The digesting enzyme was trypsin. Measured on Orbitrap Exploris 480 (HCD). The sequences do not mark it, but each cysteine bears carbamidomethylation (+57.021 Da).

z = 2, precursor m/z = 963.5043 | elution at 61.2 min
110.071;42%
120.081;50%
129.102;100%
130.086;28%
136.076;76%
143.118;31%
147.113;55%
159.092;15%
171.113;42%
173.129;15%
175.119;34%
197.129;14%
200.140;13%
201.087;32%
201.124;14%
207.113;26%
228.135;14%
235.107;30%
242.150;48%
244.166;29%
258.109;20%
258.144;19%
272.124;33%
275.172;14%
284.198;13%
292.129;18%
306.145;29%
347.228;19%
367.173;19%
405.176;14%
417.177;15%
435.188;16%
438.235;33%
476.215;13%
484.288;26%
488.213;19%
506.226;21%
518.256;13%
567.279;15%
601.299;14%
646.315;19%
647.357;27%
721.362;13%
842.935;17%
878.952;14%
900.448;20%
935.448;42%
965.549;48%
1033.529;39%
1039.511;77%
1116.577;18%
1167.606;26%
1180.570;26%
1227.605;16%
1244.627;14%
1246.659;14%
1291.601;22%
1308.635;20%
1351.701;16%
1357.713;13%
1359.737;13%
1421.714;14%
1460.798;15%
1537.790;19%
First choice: AVAFGEALKPEFVEYQK
Posterior probability: 99%
Could also be: none found
Modifications: none; Calculated monoisotopic mass: 1924.9935 Da; Bonds covered: 10 of 16; Order not shown by the fragments: A1-V2, G5-A7, P10-V13
What each peak is:
110.071;42% = n/a
120.081;50% = imm(F)
129.102;100% = y(1)-H2O
130.086;28% = y(1)-NH3
136.076;76% = imm(Y)
143.118;31% = a(2)
147.113;55% = y(1)
159.092;15% = n/a
171.113;42% = b(2)
173.129;15% = n/a
175.119;34% = n/a
197.129;14% = n/a
200.140;13% = n/a
201.087;32% = n/a
201.124;14% = n/a
207.113;26% = n/a
228.135;14% = n/a
235.107;30% = n/a
242.150;48% = b(3)
244.166;29% = n/a
258.109;20% = internal-GEA
258.144;19% = y(2)-NH3
272.124;33% = n/a
275.172;14% = y(2)
284.198;13% = n/a
292.129;18% = n/a
306.145;29% = n/a
347.228;19% = n/a
367.173;19% = n/a
405.176;14% = internal-AFGE
417.177;15% = n/a
435.188;16% = n/a
438.235;33% = y(3)
476.215;13% = n/a
484.288;26% = n/a
488.213;19% = n/a
506.226;21% = n/a
518.256;13% = n/a
567.279;15% = y(4)
601.299;14% = n/a
646.315;19% = b(7)
647.357;27% = n/a
721.362;13% = n/a
842.935;17% = y(14) 2+
878.952;14% = n/a
900.448;20% = n/a
935.448;42% = n/a
965.549;48% = n/a
1033.529;39% = n/a
1039.511;77% = y(8)
1116.577;18% = n/a
1167.606;26% = y(9)
1180.570;26% = n/a
1227.605;16% = n/a
1244.627;14% = n/a
1246.659;14% = n/a
1291.601;22% = n/a
1308.635;20% = n/a
1351.701;16% = n/a
1357.713;13% = n/a
1359.737;13% = b(13)
1421.714;14% = n/a
1460.798;15% = n/a
1537.790;19% = y(13)